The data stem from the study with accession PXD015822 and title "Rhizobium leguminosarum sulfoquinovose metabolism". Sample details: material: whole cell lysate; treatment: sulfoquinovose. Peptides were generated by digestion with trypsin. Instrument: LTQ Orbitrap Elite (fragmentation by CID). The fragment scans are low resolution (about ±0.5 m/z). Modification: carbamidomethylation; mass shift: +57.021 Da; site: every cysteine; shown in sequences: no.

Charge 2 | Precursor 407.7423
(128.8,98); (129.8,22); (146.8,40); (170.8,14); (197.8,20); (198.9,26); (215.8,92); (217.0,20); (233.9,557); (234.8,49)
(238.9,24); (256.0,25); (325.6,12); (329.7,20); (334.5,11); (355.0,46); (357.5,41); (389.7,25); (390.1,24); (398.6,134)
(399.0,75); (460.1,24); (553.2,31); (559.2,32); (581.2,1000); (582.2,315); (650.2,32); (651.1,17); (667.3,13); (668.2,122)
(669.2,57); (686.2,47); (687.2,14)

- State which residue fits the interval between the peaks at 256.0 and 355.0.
  For a gap of 99.0, the match is valine (V), with residue mass 99.1.

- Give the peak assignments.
  146.8 y1, 233.9 y2, 460.1 y4, 559.2 y5, 256.0 b2, 355.0 b3, 581.2 b5, 668.2 b6, 128.8 y1-H2O, 215.8 y2-H2O, 238.9 b2-NH3, 650.2 b6-H2O, 553.2 a5, 398.6 precursor-H2O++, 582.2 b5 isotope, 669.2 b6 isotope

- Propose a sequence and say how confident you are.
  VRVPESK 0.95

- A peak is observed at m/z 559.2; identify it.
  For m/z 559.2, the assignment is y5: the last 5 residues (VPESK), charge 1+.

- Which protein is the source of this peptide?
  DUF1013 domain-containing protein (GGI64_003262, A0A7Z0DZW6, Rhizobium leguminosarum), residues 83 to 89; number of other genes with the same peptide: 7.